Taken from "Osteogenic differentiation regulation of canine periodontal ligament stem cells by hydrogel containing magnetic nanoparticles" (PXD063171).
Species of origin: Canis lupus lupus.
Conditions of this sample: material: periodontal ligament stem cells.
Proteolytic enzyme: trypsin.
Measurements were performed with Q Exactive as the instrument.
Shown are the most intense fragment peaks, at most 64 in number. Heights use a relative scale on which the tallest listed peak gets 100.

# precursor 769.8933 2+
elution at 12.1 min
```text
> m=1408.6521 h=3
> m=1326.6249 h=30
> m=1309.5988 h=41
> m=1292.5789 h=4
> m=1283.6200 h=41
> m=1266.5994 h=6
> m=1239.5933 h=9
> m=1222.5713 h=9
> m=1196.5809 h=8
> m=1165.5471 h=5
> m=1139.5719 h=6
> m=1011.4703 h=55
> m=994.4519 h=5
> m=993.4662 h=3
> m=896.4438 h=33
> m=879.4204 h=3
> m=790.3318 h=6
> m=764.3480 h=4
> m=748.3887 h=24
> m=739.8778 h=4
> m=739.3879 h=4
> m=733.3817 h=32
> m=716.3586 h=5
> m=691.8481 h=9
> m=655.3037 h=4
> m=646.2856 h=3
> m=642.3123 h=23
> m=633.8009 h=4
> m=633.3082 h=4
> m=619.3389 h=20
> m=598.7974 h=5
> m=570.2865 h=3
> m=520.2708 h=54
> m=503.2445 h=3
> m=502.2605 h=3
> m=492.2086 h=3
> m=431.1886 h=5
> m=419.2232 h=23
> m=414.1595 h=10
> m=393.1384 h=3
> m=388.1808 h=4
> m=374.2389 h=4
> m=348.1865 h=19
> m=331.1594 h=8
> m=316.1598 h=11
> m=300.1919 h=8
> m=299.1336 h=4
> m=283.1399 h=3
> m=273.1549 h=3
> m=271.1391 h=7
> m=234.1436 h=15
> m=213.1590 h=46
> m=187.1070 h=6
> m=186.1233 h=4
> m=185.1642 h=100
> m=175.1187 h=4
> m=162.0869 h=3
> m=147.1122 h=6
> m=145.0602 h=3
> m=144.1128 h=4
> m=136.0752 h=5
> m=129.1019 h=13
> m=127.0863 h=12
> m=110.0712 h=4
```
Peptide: unassigned
Precursor neutral mass: 1537.772 Da